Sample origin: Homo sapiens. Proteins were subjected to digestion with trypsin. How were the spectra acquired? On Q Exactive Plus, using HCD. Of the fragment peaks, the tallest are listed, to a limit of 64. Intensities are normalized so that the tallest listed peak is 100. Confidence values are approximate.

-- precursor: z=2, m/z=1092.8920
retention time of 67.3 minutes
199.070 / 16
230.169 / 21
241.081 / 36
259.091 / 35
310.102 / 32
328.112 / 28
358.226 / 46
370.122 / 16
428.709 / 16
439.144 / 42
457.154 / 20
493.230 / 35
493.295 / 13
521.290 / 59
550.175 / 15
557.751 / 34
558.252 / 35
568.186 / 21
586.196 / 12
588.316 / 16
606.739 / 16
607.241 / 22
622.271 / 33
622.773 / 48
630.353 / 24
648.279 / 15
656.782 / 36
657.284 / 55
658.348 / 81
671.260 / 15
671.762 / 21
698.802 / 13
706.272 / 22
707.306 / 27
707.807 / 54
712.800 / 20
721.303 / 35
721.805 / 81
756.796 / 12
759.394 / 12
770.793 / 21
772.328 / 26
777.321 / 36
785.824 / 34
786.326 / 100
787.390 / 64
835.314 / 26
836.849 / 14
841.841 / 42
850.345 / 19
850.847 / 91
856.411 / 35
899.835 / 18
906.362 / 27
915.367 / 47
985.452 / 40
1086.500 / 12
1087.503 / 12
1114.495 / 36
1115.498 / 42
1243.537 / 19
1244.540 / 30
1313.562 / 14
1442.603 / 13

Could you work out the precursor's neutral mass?
Evaluating 2 × (m/z − 1.00728) gives 2183.769 Da.

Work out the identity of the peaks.
230.169 is whole tag, 358.226 is b(1), 493.295 is a(2), 521.290 is b(2), 557.751 is b(7)-H3PO4^2, 558.252 is b(7)-H3PO4^2 M+1, 606.739 is b(7)^2, 607.241 is b(7)^2 M+1, 622.271 is b(8)-H3PO4^2, 622.773 is b(8)-H3PO4^2 M+1, 630.353 is a(3), 658.348 is b(3), 671.260 is b(8)^2, 671.762 is b(8)^2 M+1, 759.394 is a(4), 787.390 is b(4), 856.411 is b(5)-H3PO4, 985.452 is b(6)-H3PO4, 1114.495 is b(7)-H3PO4, 1115.498 is b(7)-H3PO4 M+1, 1243.537 is b(8)-H3PO4, 1244.540 is b(8)-H3PO4 M+1

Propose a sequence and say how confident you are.
1) [TMT6plex]-QYHES[Phospho]EEES[Phospho]EEEEAA (almost certain)

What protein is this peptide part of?
Probable RNA-binding protein EIF1AD (EIF1AD, Q8N9N8), residues 151 to 165.

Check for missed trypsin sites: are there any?
No site was missed.

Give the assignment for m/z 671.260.
m/z 671.260 is identified as b(8)^2, representing the first 8 residues (QYHESEEE), charge 2+.

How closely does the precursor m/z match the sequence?
Taking 1092.8903 as the calculated m/z, the error equals +1.6 ppm.